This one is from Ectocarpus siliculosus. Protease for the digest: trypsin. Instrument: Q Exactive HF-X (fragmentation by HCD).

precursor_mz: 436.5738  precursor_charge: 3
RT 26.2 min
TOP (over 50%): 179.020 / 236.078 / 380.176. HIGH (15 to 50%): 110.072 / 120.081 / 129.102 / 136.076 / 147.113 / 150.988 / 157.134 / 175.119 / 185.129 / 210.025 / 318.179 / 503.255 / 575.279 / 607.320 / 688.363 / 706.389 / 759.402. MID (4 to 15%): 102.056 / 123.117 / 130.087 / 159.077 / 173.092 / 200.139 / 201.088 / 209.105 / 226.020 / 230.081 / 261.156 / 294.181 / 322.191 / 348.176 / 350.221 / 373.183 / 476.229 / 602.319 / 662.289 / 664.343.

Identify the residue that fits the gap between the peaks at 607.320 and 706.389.
The residue mass of valine (V) is 99.068, which matches the gap of 99.069.

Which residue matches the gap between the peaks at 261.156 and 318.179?
Peak-to-peak difference 57.023; matches glycine (G), residue mass 57.021.

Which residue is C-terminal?
K, that is, lysine.

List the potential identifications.
VLHAGEVVGQGNK
Match confidence: 99%

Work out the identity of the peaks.
imm. E = 102.056, imm. H = 110.072, y1-H2O = 129.102, y1-NH3 = 130.087, y1 = 147.113, y2 = 261.156, y3 = 318.179, b3 = 350.221, y5 = 503.255, y6 = 602.319, b6 = 607.320, b7 = 706.389

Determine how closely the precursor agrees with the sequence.
By calculation the m/z is 436.5737, which means an error of +0.2 ppm.

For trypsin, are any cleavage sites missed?
No.

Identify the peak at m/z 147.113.
The ion y1 gives the peak at m/z 147.113; it corresponds to the last residue (K), charge 1+.

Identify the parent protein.
Fe2OG dioxygenase domain-containing protein (Esi_0007_0130, D8LRR7), residues 272 to 284.